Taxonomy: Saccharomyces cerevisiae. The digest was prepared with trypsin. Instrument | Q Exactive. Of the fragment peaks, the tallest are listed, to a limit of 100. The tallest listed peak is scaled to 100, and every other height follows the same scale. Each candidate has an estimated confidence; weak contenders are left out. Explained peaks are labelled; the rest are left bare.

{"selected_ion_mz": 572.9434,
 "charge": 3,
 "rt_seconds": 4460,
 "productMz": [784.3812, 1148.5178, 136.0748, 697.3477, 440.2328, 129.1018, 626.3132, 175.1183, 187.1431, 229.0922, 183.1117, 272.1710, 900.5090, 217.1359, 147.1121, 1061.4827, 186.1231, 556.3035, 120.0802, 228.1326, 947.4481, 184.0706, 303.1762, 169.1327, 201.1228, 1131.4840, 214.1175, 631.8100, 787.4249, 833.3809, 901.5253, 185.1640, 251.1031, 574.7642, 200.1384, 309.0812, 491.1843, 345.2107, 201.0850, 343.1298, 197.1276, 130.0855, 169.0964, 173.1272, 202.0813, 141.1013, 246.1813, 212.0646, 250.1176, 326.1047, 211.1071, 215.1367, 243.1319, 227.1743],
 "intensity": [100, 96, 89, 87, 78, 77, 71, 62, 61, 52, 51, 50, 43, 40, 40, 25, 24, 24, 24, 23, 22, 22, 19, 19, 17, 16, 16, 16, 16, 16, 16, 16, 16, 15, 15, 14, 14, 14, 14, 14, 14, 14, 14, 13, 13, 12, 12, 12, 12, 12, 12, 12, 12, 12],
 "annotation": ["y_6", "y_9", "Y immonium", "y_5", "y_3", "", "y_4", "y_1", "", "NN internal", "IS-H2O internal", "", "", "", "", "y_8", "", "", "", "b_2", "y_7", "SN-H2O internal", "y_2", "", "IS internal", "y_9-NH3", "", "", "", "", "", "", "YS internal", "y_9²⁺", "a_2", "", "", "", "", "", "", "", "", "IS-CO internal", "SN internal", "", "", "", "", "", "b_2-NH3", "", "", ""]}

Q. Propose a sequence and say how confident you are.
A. INNNISNYSAWHQR
Estimated probability: 99%
Alternative assignments: none found

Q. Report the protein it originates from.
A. Geranylgeranyl transferase type-2 subunit alpha (BET4, Q00618), residues 175 to 188.

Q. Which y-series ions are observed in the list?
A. y1, y2, y3, y4, y5, y6, y7, y8 and y9.

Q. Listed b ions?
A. b2.

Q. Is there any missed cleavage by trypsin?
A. No.